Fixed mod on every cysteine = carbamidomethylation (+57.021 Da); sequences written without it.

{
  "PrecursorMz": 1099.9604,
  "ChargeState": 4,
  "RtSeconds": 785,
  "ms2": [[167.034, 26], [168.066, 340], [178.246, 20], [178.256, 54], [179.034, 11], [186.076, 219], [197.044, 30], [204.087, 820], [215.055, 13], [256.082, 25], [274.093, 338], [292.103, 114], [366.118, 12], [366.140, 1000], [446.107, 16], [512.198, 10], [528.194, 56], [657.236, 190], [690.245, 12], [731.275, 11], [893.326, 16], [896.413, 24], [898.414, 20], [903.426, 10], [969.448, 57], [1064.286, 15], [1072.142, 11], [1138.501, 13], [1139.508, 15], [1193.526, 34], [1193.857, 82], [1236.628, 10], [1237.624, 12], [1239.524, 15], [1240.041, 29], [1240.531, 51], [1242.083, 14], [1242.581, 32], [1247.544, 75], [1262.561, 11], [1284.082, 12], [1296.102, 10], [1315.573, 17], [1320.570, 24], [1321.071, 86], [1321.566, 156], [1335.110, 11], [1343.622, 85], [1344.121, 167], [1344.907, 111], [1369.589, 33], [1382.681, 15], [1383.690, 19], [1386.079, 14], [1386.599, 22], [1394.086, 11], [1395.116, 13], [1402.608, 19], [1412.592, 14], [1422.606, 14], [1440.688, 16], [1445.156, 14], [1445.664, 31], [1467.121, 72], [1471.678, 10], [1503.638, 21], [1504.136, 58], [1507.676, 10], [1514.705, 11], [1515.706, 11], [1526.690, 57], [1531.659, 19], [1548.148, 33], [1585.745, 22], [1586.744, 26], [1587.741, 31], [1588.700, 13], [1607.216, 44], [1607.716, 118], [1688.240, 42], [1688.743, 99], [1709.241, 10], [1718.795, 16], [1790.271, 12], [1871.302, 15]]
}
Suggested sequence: KEHETCLAPELYNGNYSTTQK carrying about 1914 Da of N-glycan of unsettled composition [probable]
Neutral mass: 4395.812 Da
Ion assignments: {"oxonium HexNAc-2H2O": 168.066, "oxonium HexNAc-H2O": 186.076, "oxonium HexNAc": 204.087, "oxonium NeuAc-H2O": 274.093, "oxonium NeuAc": 292.103, "oxonium HexHexNAc": 366.140, "oxonium Hex2HexNAc": 528.194, "oxonium HexHexNAcNeuAc": 657.236, "b7": 898.414, "b8": 969.448, "Y0++": 1242.083, "Y0++ M+1": 1242.581, "Y1++": 1343.622, "Y1++ M+1": 1344.121, "Y2++": 1445.156, "Y2++ M+1": 1445.664, "b12": 1471.678, "y13": 1514.705, "y13 M+1": 1515.706, "b13": 1585.745, "b13 M+1": 1586.744, "b13 M+2": 1587.741, "Y4++": 1607.216, "Y4++ M+1": 1607.716, "Y5++": 1688.240, "Y5++ M+1": 1688.743}

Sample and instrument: The sample derives from Homo sapiens. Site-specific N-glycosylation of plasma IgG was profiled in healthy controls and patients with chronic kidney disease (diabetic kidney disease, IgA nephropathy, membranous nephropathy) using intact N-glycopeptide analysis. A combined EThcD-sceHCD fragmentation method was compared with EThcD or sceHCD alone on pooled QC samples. Experimental condition: material: blood plasma IgG; clinical group: healthy control. For digestion, trypsin was used. The peptide ions were fragmented by HCD; the mass spectrometer was Orbitrap Fusion Lumos.